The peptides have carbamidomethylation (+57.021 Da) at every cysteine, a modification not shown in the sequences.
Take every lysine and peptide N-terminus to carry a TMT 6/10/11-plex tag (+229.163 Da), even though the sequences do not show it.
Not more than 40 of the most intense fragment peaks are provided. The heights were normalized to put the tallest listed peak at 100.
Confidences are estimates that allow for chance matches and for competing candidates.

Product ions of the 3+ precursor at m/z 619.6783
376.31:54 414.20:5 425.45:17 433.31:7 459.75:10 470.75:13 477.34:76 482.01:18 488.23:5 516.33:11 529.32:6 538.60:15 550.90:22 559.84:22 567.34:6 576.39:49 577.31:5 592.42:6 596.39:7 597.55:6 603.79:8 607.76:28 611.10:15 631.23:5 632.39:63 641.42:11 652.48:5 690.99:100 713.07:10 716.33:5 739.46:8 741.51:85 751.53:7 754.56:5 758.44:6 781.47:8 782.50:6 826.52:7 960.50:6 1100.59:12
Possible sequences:
  SLQEACLSYVTK (0.99)
Mods: only the fixed ones
Precursor error: +0.6 ppm
Matched intensity: 70%
Bonds covered: 7 of 11
Source protein: GATOR1 complex protein NPRL2 (NPRL2, Q8WTW4)
Protein positions: 259-270
Taxon: Homo sapiens
Ions assigned: [(376.31, "y1+"), (477.34, "y2+"), (576.39, "y3+"), (739.46, "y4+"), (826.52, "y5+"), (470.75, "y6++"), (758.44, "b5+"), (459.75, "b6++"), (516.33, "b7++"), (559.84, "b8++"), (690.99, "b10++"), (741.51, "b11++"), (1100.59, "b8-H2O+"), (632.39, "b9-H2O++"), (641.42, "b9++ or y9-H2O++"), (577.31, "y3+ iso1")]

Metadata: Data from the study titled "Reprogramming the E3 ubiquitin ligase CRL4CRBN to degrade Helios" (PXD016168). Species sampled: Homo sapiens. Sample conditions: run type: fraction series; strain: Jurkat; material: cells; health: T-cell acute lymphoblastic leukemia cell line; time: 4 hours; tmt channels: vehicle (DMSO) x3, ALV1 1 µM, ALV2 1 µM; fraction: 7. The protease here was trypsin. Data were collected with CID fragmentation on Orbitrap Fusion Lumos. Fragment m/z values are accurate only to about 0.5.